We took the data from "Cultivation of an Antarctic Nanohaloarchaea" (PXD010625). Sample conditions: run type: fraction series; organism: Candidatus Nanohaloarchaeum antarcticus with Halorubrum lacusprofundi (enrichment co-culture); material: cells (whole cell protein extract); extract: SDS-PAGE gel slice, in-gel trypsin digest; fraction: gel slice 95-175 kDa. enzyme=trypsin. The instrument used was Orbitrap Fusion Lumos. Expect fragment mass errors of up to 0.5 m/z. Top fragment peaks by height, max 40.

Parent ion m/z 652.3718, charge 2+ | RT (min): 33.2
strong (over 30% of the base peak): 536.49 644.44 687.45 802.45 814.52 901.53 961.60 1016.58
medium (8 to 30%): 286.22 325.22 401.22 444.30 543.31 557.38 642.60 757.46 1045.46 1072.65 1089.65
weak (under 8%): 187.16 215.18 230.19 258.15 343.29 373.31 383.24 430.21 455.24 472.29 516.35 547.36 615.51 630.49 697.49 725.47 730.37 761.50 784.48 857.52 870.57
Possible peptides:
- LTQFGISPTAIR [50%]
- ITQFGISPTAIR [50%]
The sequence fits with Ile and with Leu.
Annotation (best match): 961.60 = y9, 1016.58 = b10, 814.52 = y8, 644.44 = y6, 536.49 = y10-18^2+, 557.38 = y5, 1089.65 = y10, 757.46 = y7, 325.22 = b3-18, 1072.65 = y10-17, 343.29 = b3, 187.16 = a2, 472.29 = b4-18, 215.18 = b2, 730.37 = b7-17, 547.36 = b5